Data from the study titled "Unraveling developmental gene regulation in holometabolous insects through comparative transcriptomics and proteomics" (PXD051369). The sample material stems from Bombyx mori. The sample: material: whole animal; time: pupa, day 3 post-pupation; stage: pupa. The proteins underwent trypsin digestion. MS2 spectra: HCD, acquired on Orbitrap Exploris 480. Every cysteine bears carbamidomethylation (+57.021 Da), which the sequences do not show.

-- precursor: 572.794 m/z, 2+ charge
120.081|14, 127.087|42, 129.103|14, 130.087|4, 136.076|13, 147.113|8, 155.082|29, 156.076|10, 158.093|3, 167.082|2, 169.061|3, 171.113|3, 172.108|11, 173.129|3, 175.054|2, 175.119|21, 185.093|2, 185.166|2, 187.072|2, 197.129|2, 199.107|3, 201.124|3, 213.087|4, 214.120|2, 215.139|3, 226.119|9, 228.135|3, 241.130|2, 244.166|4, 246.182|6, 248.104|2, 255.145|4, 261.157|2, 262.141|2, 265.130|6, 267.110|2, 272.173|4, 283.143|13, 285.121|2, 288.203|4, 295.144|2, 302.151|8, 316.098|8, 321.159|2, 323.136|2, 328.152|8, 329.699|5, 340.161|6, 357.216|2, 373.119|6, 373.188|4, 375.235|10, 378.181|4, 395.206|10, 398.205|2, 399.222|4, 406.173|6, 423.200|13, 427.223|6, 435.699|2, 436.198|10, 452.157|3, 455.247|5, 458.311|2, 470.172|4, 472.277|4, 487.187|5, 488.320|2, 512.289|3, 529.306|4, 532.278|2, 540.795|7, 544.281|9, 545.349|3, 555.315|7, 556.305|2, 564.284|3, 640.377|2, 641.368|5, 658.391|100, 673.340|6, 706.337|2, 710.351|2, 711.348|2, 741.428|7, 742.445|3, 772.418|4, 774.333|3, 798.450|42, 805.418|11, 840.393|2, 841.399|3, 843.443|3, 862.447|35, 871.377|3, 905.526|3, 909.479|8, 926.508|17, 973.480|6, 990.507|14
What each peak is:
* 127.09 = a2
* 155.08 = b2
* 158.09 = y1-17
* 171.11 = GL internal
* 173.13 = LS-28 internal
* 175.12 = y1
* 201.12 = LS internal
* 226.12 = PQ internal
* 255.15 = a3
* 265.13 = b3-18
* 283.14 = b3
* 288.20 = y2
* 323.14 = b4-17
* 329.70 = y6^2
* 340.16 = b4
* 375.24 = y3
* 423.20 = b5-64
* 470.17 = b5-17
* 488.32 = y4
* 540.80 = precursor-64^2
* 544.28 = y10^2
* 545.35 = y5
* 564.28 = precursor-17^2
* 640.38 = y6-18
* 641.37 = y6-17
* 658.39 = y6
* 741.43 = y7-64
* 798.45 = y8-64
* 805.42 = y7
* 862.45 = y8
* 926.51 = y9-64
* 973.48 = y9-17
* 990.51 = y9
Peptide candidates:
1) GPQGM(ox)P(ox)GLSIR 0.90
Modified residues: oxidation on M5 and oxidation on P6
Monoisotopic mass: 1143.5706 Da
Share of listed intensity explained: 60%
Bond coverage: 10 of 10
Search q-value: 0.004
Source protein: Collagen IV NC1 domain-containing protein (A0A8R2LTC3)
Protein positions: 1064-1074
Taxon: Bombyx mori
Precursor neutral mass: 1143.573 Da
Order not shown by the fragments: none